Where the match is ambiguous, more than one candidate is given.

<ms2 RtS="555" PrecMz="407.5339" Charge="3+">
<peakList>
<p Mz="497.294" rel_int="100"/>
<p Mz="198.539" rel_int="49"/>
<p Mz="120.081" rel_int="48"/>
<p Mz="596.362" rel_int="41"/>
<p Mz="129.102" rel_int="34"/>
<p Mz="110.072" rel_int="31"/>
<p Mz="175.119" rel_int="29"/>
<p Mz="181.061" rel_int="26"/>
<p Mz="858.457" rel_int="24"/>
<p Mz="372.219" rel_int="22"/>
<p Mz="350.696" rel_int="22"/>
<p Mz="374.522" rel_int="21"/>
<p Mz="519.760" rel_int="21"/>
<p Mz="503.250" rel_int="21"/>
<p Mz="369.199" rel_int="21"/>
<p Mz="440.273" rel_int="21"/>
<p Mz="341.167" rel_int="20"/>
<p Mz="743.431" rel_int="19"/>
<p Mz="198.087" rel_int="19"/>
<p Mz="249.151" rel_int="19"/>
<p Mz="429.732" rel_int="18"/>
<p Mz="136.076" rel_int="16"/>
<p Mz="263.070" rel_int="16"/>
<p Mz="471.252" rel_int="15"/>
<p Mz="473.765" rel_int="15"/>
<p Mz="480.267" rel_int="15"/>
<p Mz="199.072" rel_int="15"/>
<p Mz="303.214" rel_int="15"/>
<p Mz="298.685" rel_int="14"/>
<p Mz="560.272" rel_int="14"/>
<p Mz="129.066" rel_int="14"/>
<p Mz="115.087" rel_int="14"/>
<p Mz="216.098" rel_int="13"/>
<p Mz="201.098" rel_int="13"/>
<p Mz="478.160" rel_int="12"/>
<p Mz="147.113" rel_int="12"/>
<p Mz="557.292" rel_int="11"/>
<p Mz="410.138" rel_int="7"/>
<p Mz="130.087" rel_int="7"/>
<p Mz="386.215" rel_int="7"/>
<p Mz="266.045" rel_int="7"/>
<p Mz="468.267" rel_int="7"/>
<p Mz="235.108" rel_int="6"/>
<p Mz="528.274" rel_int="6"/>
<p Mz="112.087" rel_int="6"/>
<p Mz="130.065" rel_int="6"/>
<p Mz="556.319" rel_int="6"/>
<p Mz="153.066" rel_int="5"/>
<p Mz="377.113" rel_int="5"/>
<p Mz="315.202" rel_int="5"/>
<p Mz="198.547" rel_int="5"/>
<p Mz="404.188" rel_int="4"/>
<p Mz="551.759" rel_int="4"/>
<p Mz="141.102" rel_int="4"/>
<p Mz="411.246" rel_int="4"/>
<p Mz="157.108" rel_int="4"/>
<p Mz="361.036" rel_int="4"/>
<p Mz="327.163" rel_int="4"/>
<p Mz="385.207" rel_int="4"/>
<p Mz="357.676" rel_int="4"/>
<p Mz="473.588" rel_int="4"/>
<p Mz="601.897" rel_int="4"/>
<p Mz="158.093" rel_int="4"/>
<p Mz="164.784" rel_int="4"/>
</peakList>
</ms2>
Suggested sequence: TNM[+15.9949]DFVGHRK
Match probability: 99%
Mods: oxidation on M3
Molecular formula: C51H81N17O16S
Precursor error: +2.5 ppm
Bond coverage: 9 of 9
Source protein: Protein HIRA (HIRA, P54198)
Species: Homo sapiens
Stretches of unproven order: none
Ion assignments: 110.072 immonium H, 112.087 immonium R-NH3, 120.081 immonium F, 129.102 y1-H2O, 130.087 y1-NH3, 147.113 y1, 198.087 b2-H2O, 199.072 b2-NH3, 216.098 b2, 249.151 y4++, 263.070 int(M[+15.9949]D), 298.685 y5++, 303.214 y2, 372.219 y6++, 377.113 int(NM[+15.9949]D), 410.138 int(M[+15.9949]DF), 429.732 y7++, 440.273 y3, 471.252 y8-CH4SO++, 478.160 b4, 480.267 y4-NH3, 497.294 y4, 503.250 y8++, 528.274 y9-CH4SO++, 551.759 y9-NH3++, 560.272 y9++, 596.362 y5, 743.431 y6, 858.457 y7

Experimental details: The sample was obtained from Homo sapiens. Conditions of this sample: strain: HEK293; material: cells; fraction: 08. Proteins were proteolysed with trypsin. These are HCD spectra.